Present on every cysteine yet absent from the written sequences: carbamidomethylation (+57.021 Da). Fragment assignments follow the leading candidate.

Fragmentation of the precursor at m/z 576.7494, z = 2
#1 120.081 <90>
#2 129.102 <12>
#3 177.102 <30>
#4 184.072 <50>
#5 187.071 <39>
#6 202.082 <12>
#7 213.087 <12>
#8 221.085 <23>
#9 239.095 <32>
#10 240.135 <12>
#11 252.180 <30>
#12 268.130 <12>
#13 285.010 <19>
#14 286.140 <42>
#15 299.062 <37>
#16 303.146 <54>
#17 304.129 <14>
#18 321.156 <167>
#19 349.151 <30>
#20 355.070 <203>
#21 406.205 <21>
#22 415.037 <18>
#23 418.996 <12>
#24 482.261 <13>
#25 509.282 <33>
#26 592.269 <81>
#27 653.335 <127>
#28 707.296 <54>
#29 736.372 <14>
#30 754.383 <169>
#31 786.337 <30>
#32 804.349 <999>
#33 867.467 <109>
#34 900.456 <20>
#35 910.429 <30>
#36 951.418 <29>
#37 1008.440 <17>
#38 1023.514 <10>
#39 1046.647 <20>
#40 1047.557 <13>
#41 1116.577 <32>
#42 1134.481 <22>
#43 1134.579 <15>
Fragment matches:
  406.205 y4
  592.269 y6 +GE
  707.296 y7 +D
  804.349 y8 +P
  951.418 y9 +F
  1008.440 y10 +G
  202.082 b3 +GSG
  349.151 b4 +F
  786.337 y8-18
  184.072 b3-18
  321.156 a4
  187.071 internal GE
  213.087 internal PD
  120.081 imm F
Interpretation: GSGFPDGEGSSR (99%)
Elemental formula: C46H69N15O20
Monoisotopic mass: 1151.4843 Da
Precursor mass error: -0.1 ppm
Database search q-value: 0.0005
Protein: Leukosialin (SPN, P16150)
Residues: 327-338
Taxon: Homo sapiens
Observed mass: 1151.484 Da
Order not fixed by the main ion series: G1-S2, G7-E8, G9-R12

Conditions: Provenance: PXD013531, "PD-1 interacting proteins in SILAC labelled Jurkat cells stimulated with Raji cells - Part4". The sample under study is from Homo sapiens. Experimental condition: strain: Jurkat T cells with heavy-labelled Raji B cells; material: PD-1-OST affinity-purified complexes from cell lysate; extract: Strep-Tactin affinity purification. The protein sample was treated with trypsin for digestion. The measurements were made on Orbitrap Fusion Lumos. Where isotope peaks gave a fragment's charge, it was converted to its singly charged m/z.